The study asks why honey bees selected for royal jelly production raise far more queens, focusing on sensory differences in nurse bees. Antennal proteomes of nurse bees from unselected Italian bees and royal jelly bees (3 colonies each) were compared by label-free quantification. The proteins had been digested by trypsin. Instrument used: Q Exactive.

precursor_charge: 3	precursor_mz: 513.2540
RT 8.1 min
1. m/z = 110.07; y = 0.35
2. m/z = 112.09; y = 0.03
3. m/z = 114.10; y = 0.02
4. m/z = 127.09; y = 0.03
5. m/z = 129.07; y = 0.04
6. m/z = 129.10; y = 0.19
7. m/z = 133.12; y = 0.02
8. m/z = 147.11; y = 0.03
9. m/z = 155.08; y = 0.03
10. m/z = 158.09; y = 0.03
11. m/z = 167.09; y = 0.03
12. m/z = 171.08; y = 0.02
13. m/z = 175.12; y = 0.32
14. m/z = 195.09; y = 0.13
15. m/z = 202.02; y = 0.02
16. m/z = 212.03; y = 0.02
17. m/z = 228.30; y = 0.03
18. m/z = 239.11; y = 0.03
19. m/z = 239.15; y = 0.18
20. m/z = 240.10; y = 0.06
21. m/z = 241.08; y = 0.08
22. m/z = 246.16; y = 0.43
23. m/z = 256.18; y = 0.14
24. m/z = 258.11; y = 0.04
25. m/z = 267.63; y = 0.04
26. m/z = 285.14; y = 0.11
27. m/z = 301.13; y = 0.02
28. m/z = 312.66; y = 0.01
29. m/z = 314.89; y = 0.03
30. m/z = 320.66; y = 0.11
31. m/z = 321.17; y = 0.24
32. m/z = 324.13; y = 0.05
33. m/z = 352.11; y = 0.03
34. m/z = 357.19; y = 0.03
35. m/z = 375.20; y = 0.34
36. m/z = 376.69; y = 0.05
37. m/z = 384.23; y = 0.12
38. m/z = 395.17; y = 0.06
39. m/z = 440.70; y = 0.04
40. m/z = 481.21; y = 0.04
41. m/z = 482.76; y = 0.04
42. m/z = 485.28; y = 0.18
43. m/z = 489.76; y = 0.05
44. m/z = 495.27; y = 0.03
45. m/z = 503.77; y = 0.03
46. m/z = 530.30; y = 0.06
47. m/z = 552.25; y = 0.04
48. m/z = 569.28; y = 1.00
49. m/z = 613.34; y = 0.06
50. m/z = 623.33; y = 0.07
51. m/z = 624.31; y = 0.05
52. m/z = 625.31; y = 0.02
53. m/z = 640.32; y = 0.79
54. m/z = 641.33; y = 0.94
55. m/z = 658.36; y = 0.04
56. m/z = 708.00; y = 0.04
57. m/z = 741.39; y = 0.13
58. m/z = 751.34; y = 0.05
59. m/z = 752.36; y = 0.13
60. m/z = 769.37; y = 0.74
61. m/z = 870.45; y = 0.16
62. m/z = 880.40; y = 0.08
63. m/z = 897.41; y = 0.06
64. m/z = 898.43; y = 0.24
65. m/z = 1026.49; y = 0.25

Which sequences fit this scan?
VRQEQQEAGHEAR, probability 99%

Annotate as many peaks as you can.
110.07 is imm H | 112.09 is imm R-NH3 | 129.07 is int AG | 158.09 is y1-NH3 | 167.09 is int GH-CO | 175.12 is y1 | 195.09 is int GH | 239.15 is b2-NH3 | 240.10 is int QE-H2O | 246.16 is y2 | 256.18 is b2 | 258.11 is int QE | 285.14 is y5++ | 312.66 is b5-NH3++ | 320.66 is y6++ | 321.17 is b5++ | 324.13 is int GHE | 357.19 is y3-H2O | 375.20 is y3 | 376.69 is b6-NH3++ | 384.23 is b3 | 395.17 is int EAGH | 440.70 is y8-NH3++ | 495.27 is b4-H2O | 552.25 is y5-NH3 | 569.28 is y5 | 613.34 is a5 | 623.33 is b5-H2O | 624.31 is b5-NH3 | 640.32 is y6 | 641.33 is b5 | 751.34 is y7-H2O | 752.36 is b6-NH3 | 769.37 is y7 | 870.45 is a7 | 880.40 is y8-NH3 | 897.41 is y8 | 898.43 is b7 | 1026.49 is b9

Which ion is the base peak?
Peak at m/z 569.28, assigned y5: the last 5 residues (GHEAR), charge 1+.

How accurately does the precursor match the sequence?
Referenced to the computed m/z of 513.2537, the error is +0.6 ppm.

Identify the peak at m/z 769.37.
The ion at m/z 769.37 is y7, corresponding to the last 7 residues (EAGHEAR), charge 1+.